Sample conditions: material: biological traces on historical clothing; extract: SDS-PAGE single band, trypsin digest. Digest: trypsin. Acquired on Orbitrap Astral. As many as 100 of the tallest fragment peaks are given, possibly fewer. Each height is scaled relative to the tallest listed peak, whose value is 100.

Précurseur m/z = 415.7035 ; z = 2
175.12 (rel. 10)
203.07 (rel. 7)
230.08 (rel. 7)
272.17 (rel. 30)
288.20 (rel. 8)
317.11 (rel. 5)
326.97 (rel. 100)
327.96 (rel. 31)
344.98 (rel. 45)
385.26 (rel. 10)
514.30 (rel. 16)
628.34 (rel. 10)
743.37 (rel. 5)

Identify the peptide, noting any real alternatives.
{"SDNEIPR": "near certain"}

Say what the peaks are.
y1: 175.12
b2: 203.07
y2: 272.17
b3: 317.11
y3: 385.26
y4: 514.30
y5: 628.34
y6: 743.37

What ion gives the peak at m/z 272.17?
The signal at m/z 272.17 corresponds to y2, namely the last 2 residues (PR), charge 1+.